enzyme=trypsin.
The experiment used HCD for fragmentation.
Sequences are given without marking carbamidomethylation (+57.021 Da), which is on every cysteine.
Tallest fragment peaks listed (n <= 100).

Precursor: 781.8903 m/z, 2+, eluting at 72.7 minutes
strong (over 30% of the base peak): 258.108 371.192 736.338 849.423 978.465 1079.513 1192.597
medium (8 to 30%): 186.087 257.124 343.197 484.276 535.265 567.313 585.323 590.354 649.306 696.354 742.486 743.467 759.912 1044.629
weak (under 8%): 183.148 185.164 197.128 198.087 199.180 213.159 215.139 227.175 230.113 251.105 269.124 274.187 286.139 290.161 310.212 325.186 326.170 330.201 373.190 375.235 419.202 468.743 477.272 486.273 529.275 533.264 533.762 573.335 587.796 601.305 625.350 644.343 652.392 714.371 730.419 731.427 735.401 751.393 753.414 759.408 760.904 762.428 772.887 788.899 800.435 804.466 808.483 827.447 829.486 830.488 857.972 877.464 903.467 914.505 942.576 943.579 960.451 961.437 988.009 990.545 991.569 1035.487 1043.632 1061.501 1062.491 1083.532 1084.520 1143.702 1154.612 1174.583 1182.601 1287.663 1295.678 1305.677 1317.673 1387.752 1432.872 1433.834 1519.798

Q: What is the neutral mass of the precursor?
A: It is 1561.766 Da, since (m/z − 1.00728) × 2 gives that value.

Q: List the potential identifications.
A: [Carbamyl]-DVLLTELSNCTVR (prob. 99%)

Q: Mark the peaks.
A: 274.187: y2; 375.235: y3; 535.265: y4; 649.306: y5; 736.338: y6; 849.423: y7; 978.465: y8; 1079.513: y9; 1192.597: y10; 1305.677: y11; 258.108: b2; 371.192: b3; 484.276: b4; 585.323: b5; 714.371: b6; 827.447: b7; 960.451: y8-H2O; 961.437: y8-NH3; 1061.501: y9-H2O; 1062.491: y9-NH3; 1174.583: y10-H2O; 587.796: y10-H2O++; 1287.663: y11-H2O; 644.343: y11-H2O++; 567.313: b5-H2O; 696.354: b6-H2O; 230.113: a2; 343.197: a3; 772.887: p-H2O++; 185.164: int VL-CO; 197.128: int LT-H2O; 199.180: int LL-CO; 213.159: int VL; 215.139: int LT; 227.175: int LL